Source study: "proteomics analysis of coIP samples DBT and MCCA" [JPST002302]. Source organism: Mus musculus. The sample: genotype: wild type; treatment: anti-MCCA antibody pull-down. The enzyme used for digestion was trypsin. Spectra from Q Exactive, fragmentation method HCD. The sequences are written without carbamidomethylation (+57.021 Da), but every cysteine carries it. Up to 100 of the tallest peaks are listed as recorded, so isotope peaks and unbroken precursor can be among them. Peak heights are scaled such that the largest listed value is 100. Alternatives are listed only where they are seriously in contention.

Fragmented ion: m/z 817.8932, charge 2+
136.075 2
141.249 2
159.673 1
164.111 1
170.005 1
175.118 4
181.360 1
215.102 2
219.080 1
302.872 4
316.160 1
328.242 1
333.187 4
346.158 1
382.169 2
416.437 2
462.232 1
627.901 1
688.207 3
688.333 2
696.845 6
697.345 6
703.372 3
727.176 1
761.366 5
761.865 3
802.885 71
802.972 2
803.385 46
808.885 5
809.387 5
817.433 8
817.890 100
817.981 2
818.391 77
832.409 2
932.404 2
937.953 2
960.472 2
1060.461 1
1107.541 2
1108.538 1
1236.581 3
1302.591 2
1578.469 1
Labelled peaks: 175.118 [y1], 333.187 [y3], 462.232 [y4], 703.372 [y6], 832.409 [y7], 960.472 [y8], 1107.541 [y9], 1236.581 [y10], 696.845 [y11++], 761.366 [y12++], 932.404 [b7], 1060.461 [b8], 1302.591 [b10], 316.160 [y3-NH3], 688.333 [y11-NH3++], 382.169 [b3-NH3], 215.102 [a2], 808.885 [p-H2O++], 817.890 [p++], 697.345 [y11++ iso1], 761.865 [y12++ iso1], 809.387 [p-H2O++ iso1], 818.391 [p++ iso1], 1108.538 [y9 iso1]
Sequence: [+26.0157]-SEREFQEQLESAR (confidence 85%); or something else (confidence 15%)
Modified residues: an acetaldehyde adduct on the N-terminus
Mass error: +1.4 ppm
Bond coverage: 11 of 12
Source protein: Methylcrotonoyl-CoA carboxylase subunit alpha, mitochondrial (Mccc1, Q99MR8)
Observed mass: 1633.772 Da
Residues the ladder does not order: S11-A12